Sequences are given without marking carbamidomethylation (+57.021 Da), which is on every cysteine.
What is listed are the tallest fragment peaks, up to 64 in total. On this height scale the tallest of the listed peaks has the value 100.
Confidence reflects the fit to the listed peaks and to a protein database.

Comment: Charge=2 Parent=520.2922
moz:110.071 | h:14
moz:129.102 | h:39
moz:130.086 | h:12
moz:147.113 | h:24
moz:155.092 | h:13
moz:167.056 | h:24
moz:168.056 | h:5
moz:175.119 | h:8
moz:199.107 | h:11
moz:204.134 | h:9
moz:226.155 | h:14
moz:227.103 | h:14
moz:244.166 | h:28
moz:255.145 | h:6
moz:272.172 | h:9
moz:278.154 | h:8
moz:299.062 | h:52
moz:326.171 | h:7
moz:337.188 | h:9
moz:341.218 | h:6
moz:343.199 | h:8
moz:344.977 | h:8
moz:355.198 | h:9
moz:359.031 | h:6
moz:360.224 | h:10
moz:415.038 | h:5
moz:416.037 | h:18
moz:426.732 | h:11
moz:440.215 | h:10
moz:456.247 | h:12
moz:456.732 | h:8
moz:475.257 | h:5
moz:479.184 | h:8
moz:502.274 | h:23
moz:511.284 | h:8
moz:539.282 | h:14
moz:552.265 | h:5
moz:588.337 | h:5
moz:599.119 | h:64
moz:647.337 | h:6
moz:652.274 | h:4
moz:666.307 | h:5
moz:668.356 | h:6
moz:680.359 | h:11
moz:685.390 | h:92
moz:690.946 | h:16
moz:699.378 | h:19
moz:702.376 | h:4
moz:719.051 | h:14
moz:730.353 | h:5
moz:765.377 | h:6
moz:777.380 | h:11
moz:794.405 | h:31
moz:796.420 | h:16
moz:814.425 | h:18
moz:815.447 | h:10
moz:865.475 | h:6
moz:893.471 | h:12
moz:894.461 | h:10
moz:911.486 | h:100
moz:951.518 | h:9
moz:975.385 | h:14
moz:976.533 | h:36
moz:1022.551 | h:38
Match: KPEPVENVK
Estimated confidence: 0.99
Modified residues: none
Bond coverage: 7 of 8
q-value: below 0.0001
Source protein: Uncharacterized protein (g.18780, A0A1B6GXU7)
Precursor neutral mass: 1038.570 Da
Labelled peaks: 147.113 -> y1, 360.224 -> y3, 588.337 -> y5, 685.390 -> y6, 343.199 -> y6(2+), 814.425 -> y7, 911.486 -> y8, 456.247 -> y8(2+), 226.155 -> b2, 355.198 -> b3, 680.359 -> b6, 794.405 -> b7, 893.471 -> b8, 129.102 -> y1-H2O, 130.086 -> y1-NH3, 668.356 -> y6-NH3, 796.420 -> y7-H2O, 894.461 -> y8-NH3, 337.188 -> b3-H2O, 777.380 -> b7-NH3, 865.475 -> a8, 511.284 -> precursor-H2O(2+), 326.171 -> int EPV, 440.215 -> int PVEN, 539.282 -> int PVENV, 552.265 -> int PEPVE, 666.307 -> int PEPVEN

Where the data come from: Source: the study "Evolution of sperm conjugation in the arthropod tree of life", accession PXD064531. Digestion was done with trypsin. The experiment used Orbitrap Fusion Lumos as its mass spectrometer.